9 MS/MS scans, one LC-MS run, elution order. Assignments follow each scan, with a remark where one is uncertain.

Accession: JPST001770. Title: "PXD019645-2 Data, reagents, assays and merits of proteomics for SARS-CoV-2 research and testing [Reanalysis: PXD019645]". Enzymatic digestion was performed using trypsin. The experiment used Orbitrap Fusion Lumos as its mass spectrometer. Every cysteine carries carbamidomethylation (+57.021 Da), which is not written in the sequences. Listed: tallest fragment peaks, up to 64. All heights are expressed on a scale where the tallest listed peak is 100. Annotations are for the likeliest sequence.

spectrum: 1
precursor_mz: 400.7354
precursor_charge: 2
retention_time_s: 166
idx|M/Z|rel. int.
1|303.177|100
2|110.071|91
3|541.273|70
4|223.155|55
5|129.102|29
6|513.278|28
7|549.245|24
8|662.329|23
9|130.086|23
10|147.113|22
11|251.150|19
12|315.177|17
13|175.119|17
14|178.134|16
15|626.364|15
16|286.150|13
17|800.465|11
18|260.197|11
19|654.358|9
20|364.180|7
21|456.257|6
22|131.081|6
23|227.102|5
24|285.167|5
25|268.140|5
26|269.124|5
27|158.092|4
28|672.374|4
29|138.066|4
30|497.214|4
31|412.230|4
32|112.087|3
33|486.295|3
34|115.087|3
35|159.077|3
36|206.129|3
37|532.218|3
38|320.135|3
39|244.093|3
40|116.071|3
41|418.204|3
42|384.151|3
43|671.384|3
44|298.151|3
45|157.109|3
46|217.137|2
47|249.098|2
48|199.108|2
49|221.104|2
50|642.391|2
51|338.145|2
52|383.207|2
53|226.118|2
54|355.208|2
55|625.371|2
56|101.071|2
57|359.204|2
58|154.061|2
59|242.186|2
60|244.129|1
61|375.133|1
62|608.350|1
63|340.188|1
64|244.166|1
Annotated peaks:
147.113 → y1 +K
260.197 → y2 +L
486.295 → y4 +PE
642.391 → y5 +R
159.077 → b2 +SA
315.177 → b3 +R
412.230 → b4 +P
541.273 → b5 +E
654.358 → b6 +L
129.102 → y1-H2O
130.086 → y1-NH3
242.186 → y2-H2O
625.371 → y5-NH3
298.151 → b3-NH3
131.081 → a2
513.278 → a5
626.364 → a6
800.465 → parent
340.188 → int(PEL)
383.207 → int(RPE)
112.087 → immonium R-NH3
Peptide: SARPELK (98%)
Matched intensity: 37%

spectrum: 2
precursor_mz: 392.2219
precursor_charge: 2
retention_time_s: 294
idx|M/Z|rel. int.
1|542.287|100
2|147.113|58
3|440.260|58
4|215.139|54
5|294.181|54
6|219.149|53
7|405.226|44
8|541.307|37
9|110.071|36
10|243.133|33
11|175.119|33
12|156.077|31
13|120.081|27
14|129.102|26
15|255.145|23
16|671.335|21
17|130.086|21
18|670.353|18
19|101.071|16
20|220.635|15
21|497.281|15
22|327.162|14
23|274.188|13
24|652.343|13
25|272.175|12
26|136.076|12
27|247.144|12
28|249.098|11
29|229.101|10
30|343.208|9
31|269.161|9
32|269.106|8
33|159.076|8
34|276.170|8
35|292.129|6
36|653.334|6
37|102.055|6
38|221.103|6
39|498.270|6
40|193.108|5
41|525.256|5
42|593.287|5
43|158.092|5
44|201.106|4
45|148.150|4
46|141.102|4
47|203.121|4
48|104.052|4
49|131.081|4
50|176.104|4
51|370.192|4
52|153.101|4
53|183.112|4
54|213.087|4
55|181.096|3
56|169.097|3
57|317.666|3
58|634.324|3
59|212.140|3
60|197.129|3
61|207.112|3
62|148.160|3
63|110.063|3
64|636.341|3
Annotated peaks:
175.119 → y1 +R
272.175 → y2 +P
343.208 → y3 +A
440.260 → y4 +P
220.635 → y4++
541.307 → y5 +T
670.353 → y6 +E
243.133 → b2 +IE
158.092 → y1-NH3
255.145 → y2-NH3
652.343 → y6-H2O
327.162 → y6-NH3++
215.139 → a2
102.055 → immonium E
Peptide: IETPAPR (50%); LETPAPR (50%)
Leucine and isoleucine cannot be told apart here.

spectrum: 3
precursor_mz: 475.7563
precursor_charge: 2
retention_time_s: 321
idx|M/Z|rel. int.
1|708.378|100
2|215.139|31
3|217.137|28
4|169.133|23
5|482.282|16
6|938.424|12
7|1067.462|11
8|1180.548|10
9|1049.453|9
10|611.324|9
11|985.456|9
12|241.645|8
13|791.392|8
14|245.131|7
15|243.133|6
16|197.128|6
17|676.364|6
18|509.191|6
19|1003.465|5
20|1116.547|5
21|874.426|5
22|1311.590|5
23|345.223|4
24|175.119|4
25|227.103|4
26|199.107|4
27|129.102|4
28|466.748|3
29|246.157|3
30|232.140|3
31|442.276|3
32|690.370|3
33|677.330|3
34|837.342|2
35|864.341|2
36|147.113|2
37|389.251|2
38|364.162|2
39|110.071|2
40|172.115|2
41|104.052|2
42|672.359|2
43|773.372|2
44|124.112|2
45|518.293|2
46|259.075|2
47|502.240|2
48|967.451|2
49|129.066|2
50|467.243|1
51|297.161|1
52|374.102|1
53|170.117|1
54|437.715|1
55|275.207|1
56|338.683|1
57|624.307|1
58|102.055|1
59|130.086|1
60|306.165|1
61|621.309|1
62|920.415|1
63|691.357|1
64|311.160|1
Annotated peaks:
175.119 → y1 +R
232.140 → y2 +G
345.223 → y3 +L
482.282 → y4 +H
241.645 → y4++
611.324 → y5 +E
306.165 → y5++
708.378 → y6 +P
243.133 → b2 +EI
297.161 → y5-H2O++
690.370 → y6-H2O
691.357 → y6-NH3
102.055 → a1
215.139 → a2
466.748 → parent-H2O++
467.243 → parent-NH3++
199.107 → int(PE-CO)
227.103 → int(PE)
364.162 → int(PEH)
110.071 → immonium H
Peptide: EIPEHLGR (99%)
Matched intensity: 50%

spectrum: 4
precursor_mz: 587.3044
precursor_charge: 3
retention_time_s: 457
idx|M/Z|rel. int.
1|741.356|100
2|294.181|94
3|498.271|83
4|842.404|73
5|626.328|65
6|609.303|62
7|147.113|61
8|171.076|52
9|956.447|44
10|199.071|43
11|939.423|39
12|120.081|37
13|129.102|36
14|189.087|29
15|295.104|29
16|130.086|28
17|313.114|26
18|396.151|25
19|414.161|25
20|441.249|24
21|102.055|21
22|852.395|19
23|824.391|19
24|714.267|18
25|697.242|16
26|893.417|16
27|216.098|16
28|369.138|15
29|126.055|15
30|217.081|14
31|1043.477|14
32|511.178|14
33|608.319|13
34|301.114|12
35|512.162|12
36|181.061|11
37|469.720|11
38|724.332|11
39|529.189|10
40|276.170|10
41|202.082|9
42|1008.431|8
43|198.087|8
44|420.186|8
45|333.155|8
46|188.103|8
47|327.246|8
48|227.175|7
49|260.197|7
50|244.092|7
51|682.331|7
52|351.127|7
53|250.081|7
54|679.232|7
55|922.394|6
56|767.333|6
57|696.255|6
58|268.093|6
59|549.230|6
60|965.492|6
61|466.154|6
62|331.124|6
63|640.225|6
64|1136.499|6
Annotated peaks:
147.113 → y1 +K
965.492 → y9
608.319 → y11++ +HI
682.331 → b6
498.271 → b9++ +ILS
129.102 → y1-H2O
130.086 → y1-NH3
333.155 → b6-NH3++
120.081 → immonium F
Peptide: DKGPFHILSSTSQTNK (90%)
Matched intensity: 20%
Probably co-isolated: ESNTDQGFFK/2 at m/z 586.76, with b2 217.081, y2 294.181, b3 331.124, y3 441.249, y5 626.328, y6 741.356, y7 842.404, y8 956.447, y9 1043.477

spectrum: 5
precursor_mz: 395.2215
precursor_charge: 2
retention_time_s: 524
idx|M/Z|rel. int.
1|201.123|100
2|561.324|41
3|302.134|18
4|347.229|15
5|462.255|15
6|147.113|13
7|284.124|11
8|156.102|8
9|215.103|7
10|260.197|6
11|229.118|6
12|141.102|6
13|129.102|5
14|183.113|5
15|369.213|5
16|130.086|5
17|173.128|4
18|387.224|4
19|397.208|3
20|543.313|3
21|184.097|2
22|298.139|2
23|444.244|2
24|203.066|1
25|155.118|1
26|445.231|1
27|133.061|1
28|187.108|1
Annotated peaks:
147.113 → y1 +K
260.197 → y2 +L
347.229 → y3 +S
462.255 → y4 +D
561.324 → y5 +V
229.118 → b2 +DL
129.102 → y1-H2O
130.086 → y1-NH3
444.244 → y4-H2O
445.231 → y4-NH3
543.313 → y5-H2O
201.123 → a2
187.108 → int(VD-CO)
203.066 → int(DS)
215.103 → int(VD)
284.124 → int(VDS-H2O)
302.134 → int(VDS)
Peptide: DLVDSLK (65%); EVVDSLK (20%); DIVDSIK (10%)

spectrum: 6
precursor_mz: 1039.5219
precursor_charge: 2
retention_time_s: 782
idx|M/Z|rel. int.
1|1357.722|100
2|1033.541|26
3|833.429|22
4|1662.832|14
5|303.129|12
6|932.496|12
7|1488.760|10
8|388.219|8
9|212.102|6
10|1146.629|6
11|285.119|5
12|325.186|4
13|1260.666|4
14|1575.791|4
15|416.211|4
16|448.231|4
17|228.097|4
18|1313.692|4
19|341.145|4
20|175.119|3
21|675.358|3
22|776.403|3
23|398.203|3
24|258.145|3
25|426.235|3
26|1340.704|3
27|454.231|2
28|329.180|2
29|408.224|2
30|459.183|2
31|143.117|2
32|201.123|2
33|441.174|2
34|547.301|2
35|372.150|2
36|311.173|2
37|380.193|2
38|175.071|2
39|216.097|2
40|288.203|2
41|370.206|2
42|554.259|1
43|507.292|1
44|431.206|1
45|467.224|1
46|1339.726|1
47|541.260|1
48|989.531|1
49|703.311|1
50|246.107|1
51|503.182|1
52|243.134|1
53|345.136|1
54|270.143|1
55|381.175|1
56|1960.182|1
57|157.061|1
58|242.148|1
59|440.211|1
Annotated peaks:
175.119 → y1 +R
288.203 → y2 +L
448.231 → y3 +C
547.301 → y4 +V
675.358 → y5 +Q
776.403 → y6 +T
833.429 → y7 +G
932.496 → y8 +V
1033.541 → y9 +T
1146.629 → y10 +I
1260.666 → y11 +N
1357.722 → y12 +P
1488.760 → y13 +M
1575.791 → y14 +S
1662.832 → y15 +S
175.071 → b2 +SS
246.107 → b3 +A
303.129 → b4 +G
416.211 → b5 +I
431.206 → y3-NH3
1340.704 → y12-NH3
157.061 → b2-H2O
228.097 → b3-H2O
285.119 → b4-H2O
398.203 → b5-H2O
703.311 → b8-H2O
388.219 → a5
201.123 → int(IS)
212.102 → int(PN)
216.097 → int(SAG)
242.148 → int(AGI)
258.145 → int(GIS)
325.186 → int(PNI)
329.180 → int(NIT)
426.235 → int(PNIT)
Peptide: SSAGISSMPNITVGTQVCLR (99%)
Matched intensity: 88%

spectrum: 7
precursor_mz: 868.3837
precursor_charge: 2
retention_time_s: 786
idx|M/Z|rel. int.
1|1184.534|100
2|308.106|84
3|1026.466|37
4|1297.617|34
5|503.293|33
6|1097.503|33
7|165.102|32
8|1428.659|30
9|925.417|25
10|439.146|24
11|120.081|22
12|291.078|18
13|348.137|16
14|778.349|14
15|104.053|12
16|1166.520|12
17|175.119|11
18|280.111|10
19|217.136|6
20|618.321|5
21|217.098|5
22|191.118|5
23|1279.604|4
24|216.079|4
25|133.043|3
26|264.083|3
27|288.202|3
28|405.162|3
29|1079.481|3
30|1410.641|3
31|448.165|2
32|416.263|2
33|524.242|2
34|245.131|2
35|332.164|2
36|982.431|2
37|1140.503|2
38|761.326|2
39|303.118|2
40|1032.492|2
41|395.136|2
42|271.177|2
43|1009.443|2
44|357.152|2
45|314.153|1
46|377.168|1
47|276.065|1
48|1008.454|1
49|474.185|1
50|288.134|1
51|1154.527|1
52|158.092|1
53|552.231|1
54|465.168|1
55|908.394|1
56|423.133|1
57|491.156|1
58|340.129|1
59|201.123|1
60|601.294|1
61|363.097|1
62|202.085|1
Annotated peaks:
175.119 → y1 +R
288.202 → y2 +L
416.263 → y3 +Q
503.293 → y4 +S
618.321 → y5 +D
778.349 → y6 +C
925.417 → y7 +F
1026.466 → y8 +T
1097.503 → y9 +A
1184.534 → y10 +S
1297.617 → y11 +I
1428.659 → y12 +M
308.106 → b2 +FC
439.146 → b3 +M
552.231 → b4 +I
158.092 → y1-NH3
271.177 → y2-NH3
601.294 → y5-NH3
761.326 → y6-NH3
908.394 → y7-NH3
1008.454 → y8-H2O
1009.443 → y8-NH3
1166.520 → y10-H2O
1279.604 → y11-H2O
1410.641 → y12-H2O
280.111 → a2
201.123 → int(IS)
217.136 → int(MI-CO)
245.131 → int(MI)
276.065 → int(CD)
314.153 → int(MIS-H2O)
332.164 → int(MIS)
363.097 → int(CDS)
405.162 → int(CMI)
423.133 → int(FCD)
491.156 → int(CDSQ)
104.053 → immonium M
120.081 → immonium F
133.043 → immonium C(cam)
Peptide: FCMISATFCDSQLR (99%)
Matched intensity: 83%

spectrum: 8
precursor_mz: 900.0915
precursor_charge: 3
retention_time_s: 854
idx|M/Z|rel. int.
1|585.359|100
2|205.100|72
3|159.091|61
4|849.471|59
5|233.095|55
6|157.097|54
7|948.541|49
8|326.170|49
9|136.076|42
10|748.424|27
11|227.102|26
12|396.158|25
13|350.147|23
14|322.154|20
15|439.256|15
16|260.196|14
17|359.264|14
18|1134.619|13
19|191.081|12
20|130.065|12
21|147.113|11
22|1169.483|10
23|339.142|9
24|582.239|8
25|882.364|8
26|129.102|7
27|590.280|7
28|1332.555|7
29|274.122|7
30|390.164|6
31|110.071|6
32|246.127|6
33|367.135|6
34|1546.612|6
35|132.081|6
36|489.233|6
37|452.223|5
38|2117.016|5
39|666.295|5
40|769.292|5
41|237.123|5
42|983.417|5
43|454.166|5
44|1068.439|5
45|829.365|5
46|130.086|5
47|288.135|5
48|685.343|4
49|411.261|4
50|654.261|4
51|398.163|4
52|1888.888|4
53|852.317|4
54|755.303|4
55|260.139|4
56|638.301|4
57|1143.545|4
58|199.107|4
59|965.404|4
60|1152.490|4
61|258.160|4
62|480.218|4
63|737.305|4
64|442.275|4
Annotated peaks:
147.113 → y1 +K
260.196 → y2 +L
359.264 → y3 +V
585.359 → y5 +PE
748.424 → y6 +Y
849.471 → y7 +T
948.541 → y8 +V
1134.619 → y9 +W
2117.016 → y20
233.095 → b2 +TM
396.158 → b3 +Y
582.239 → b4 +W
129.102 → y1-H2O
130.086 → y1-NH3
1143.545 → y21-NH3++
205.100 → a2
199.107 → int(PE-CO)
227.102 → int(PE)
260.139 → int(TW-CO)
288.135 → int(TW)
322.154 → int(YW-CO)
326.170 → int(PEV)
339.142 → int(GGHS)
350.147 → int(YW)
367.135 → int(DGGH)
390.164 → int(YPE)
439.256 → int(PEVL)
489.233 → int(YPEV)
110.071 → immonium H
136.076 → immonium Y
159.091 → immonium W
Peptide: TMYWLDGGHSGGSNTWVTYPEVLK (99%)
Matched intensity: 76%

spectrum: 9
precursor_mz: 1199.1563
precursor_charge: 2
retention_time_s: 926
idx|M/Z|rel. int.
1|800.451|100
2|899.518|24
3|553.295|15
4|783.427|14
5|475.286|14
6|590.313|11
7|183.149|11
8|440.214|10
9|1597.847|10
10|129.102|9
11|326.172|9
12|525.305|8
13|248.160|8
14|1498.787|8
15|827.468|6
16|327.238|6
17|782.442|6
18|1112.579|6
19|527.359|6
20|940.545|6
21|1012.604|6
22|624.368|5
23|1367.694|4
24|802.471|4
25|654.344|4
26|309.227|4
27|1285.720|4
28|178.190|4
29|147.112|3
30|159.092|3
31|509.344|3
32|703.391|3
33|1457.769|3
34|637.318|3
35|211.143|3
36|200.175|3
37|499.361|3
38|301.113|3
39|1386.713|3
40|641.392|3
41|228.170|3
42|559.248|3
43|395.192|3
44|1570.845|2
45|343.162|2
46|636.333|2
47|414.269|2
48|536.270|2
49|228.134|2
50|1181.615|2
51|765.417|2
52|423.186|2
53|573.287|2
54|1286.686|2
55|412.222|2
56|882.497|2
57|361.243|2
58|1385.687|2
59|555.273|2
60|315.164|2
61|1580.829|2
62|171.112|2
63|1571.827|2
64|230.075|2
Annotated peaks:
147.112 → y1 +K
248.160 → y2 +T
361.243 → y3 +L
475.286 → y4 +N
590.313 → y5 +D
703.391 → y6 +L
800.451 → y7 +P
899.518 → y8 +V
1012.604 → y9 +I
1285.720 → y11 +SW
1457.769 → y13 +GD
1570.845 → y14 +L
228.170 → b2 +KV
327.238 → b3 +V
414.269 → b4 +S
527.359 → b5 +L
641.392 → b6 +N
827.468 → b8 +GE
940.545 → b9 +L
1112.579 → b11 +GD
1385.687 → b13 +SW
1498.787 → b14 +I
1597.847 → b15 +V
129.102 → y1-H2O
573.287 → y5-NH3
782.442 → y7-H2O
783.427 → y7-NH3
882.497 → y8-NH3
211.143 → b2-NH3
309.227 → b3-H2O
509.344 → b5-H2O
624.368 → b6-NH3
1181.615 → b12-H2O
1367.694 → b13-H2O
1580.829 → b15-NH3
200.175 → a2
499.361 → a5
171.112 → int(LG)
228.134 → int(LN)
230.075 → int(DN)
301.113 → int(NGE)
315.164 → int(SLN)
326.172 → int(PLD)
343.162 → int(LDN)
440.214 → int(PLDN)
553.295 → int(PLDNL)
654.344 → int(PLDNLT)
159.092 → immonium W
Peptide: KVVSLNGELGDSWIVPLDNLTK (99%)
Matched intensity: 87%